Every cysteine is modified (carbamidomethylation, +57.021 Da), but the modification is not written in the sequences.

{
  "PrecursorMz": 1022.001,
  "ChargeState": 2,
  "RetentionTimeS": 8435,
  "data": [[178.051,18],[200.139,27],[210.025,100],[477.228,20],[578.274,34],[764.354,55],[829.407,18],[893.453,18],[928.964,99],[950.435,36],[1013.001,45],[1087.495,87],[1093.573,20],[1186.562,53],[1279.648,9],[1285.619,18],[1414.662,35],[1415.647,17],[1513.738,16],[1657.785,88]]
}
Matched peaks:
  477.228 y(5)
  578.274 y(6) +T
  764.354 y(7) +W
  950.435 y(8) +W
  1087.495 y(9) +H
  1186.562 y(10) +V
  1285.619 y(11) +V
  1414.662 y(12) +E
  1513.738 y(13) +V
  1657.785 y(15) +GS
  829.407 y(15) 2+
  893.453 y(16) 2+ +K
  928.964 y(17) 2+ +A
  1093.573 b(11)
  1279.648 b(12) +W
  1013.001 p-H2O 2+
  200.139 internal-AK
Match: ADAKGSVEVVHWWTSGGEK - 0.99
Theoretical neutral mass: 2041.9858 Da | Explained intensity: 83% | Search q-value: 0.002 | From protein: Mannose/glucose ABC transporter, glucose-binding periplasmic protein (gtsA, Q88P38) | Location: 24-42 | Species: Pseudomonas putida | Peptide ends: one end was not made by the enzyme | Residues the ladder does not order: A1-D2, G5-S6, S15-K19

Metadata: The sample material stems from Pseudomonas putida KT2440. Sample details: strain: PaW85 (KT2440 isogenic); material: whole cells; genotype: rluA deletion; medium: M9 glucose + casamino acids; time: mid-log phase. Cleavage enzyme: trypsin. Data were collected on LTQ Orbitrap XL.